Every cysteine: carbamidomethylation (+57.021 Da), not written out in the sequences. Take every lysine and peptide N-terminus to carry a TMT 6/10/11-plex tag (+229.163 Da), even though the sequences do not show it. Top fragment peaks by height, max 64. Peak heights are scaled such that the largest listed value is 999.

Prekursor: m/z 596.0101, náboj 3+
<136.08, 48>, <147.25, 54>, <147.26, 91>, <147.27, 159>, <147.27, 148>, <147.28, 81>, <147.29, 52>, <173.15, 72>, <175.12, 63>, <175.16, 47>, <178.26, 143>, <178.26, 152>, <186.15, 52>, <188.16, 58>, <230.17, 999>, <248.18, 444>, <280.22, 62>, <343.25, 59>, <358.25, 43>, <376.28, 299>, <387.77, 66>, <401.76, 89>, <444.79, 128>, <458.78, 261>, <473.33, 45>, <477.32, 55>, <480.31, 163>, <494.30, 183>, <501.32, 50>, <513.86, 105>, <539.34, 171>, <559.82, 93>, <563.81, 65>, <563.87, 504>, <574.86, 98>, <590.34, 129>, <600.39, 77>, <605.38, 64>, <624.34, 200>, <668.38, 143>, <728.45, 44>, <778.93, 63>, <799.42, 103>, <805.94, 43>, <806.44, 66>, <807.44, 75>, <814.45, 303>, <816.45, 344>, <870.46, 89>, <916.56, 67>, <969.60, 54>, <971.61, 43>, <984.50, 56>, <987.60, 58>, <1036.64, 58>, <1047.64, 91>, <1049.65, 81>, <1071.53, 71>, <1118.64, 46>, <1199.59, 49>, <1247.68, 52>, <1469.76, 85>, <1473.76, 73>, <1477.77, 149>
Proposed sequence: KQSNAMEYK
Reliability: secure, 99%
Alternative assignments: n/a
Mods: only the fixed ones
Monoisotopic mass: 1785.0063 Da
Share of listed intensity explained: 41%
Cleavages seen: 8 of 8
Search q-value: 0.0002
Precursor neutral mass: 1785.008 Da
Stretches of unproven order: none
Interpreted peaks: 136.08 is immonium Y, 230.17 is whole tag, 358.25 is b2++, 376.28 is y1, 401.76 is b3++, 458.78 is b4++, 494.30 is b5++, 539.34 is y2, 559.82 is b6++, 590.34 is p-NH3+++, 624.34 is b7++, 668.38 is y3, 799.42 is y4, 870.46 is y5, 916.56 is b4, 969.60 is b5-H2O, 984.50 is y6, 987.60 is b5, 1071.53 is y7, 1118.64 is b6, 1199.59 is y8, 1247.68 is b7

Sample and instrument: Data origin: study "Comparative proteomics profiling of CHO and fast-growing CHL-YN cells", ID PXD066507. The sample was obtained from Cricetulus griseus. The sample was digested using trypsin. Precursors were fragmented using HCD; instrument: Orbitrap Fusion Lumos.